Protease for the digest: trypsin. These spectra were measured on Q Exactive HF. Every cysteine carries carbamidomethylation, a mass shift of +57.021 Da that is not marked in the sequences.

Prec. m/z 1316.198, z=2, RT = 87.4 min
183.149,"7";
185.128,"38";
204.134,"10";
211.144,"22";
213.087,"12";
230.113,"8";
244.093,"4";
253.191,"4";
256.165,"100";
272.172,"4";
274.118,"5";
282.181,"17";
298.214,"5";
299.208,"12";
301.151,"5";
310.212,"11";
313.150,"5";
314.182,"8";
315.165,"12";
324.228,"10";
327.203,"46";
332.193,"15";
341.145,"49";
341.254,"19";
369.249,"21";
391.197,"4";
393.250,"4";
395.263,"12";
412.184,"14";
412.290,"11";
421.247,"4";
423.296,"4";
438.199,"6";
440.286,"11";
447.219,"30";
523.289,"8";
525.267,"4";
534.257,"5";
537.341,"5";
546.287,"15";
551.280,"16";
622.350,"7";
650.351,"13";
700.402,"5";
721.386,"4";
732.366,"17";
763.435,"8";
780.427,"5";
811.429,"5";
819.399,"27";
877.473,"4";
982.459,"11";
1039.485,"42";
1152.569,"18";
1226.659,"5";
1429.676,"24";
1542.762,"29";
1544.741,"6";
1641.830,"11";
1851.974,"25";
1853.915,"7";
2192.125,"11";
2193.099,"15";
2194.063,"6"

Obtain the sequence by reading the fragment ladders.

The uncharged mass of the precursor at m/z 1316.198 (2+) is 2630.381 Da.

y ladder, read from the C-terminal end, beginning with water plus a proton (19.018):
y2 204.134: +185.116 = a gap that could be G + K
y3 332.193: +128.059 = Q
y4 447.219: +115.026 = D
y5 546.287: +99.068 = V
y6 732.366: +186.079 = W
y7 819.399: +87.033 = S
y8 982.459: +163.060 = Y
y9 1039.485: +57.026 = G
y10 1152.569: +113.084 = L/I
y12 1429.676: +277.107 = a gap that could be N + Y
y13 1542.762: +113.086 = L/I
y14 1641.830: +99.068 = V
y16 1851.974: +210.144 = a gap that could be L/I + P
From the end of the y ladder to the whole peptide (MH+): 779.41 = an open gap

Starting from a proton (1.007), the b series reads from the N-terminus:
b2 185.128: +184.121 = a gap that could be A + L/I
b3 256.165: +71.037 = A
b4 369.249: +113.084 = L/I
b5 440.286: +71.037 = A
b6 537.341: +97.055 = P
b8 780.427: +243.086 = a gap that could be D + Q, or E + N, or G + W
b9 877.473: +97.046 = P

Between the cleavages of b 877.473 and y 1641.830, by the precursor mass: 113.09 = L/I

Partial sequence: {184.121}ALAP{243.086}PLVL{277.107}LGYSWVDQ{185.116}. Mass does not tell L from I, so L stands for either.

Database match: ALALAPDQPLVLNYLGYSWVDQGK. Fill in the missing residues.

AL weighs 184.121, for the gap of 184.121.
DQ weighs 243.086, for the gap of 243.086.
NY weighs 277.106, for the gap of 277.107.
GK weighs 185.116, for the gap of 185.116.
Total: 2630.374 Da calculated, 2630.381 Da from the precursor.

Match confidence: high, 99%
What each peak is: 183.149 internal-PL-CO, 185.128 b2, 204.134 y2, 211.144 internal-PL, 213.087 internal-PD, 244.093 internal-DQ, 256.165 b3, 274.118 internal-SW, 282.181 internal-LAP, 298.214 internal-LAL, 310.212 internal-PLV, 314.182 y3-H2O, 315.165 y3-NH3, 327.203 internal-VLN, 332.193 y3, 341.145 internal-PDQ, 341.254 a4, 369.249 b4, 391.197 internal-LNY, 412.184 internal-APDQ, 412.290 a5, 423.296 internal-PLVL, 438.199 internal-PDQP, 440.286 b5, 447.219 y4, 537.341 b6, 546.287 y5, 551.280 internal-PDQPL, 650.351 internal-PDQPLV, 700.402 internal-PLVLNY, 732.366 y6, 780.427 b8, 819.399 y7, 877.473 b9, 982.459 y8, 1039.485 y9, 1152.569 y10, 1429.676 y12, 1542.762 y13, 1641.830 y14, 1851.974 y16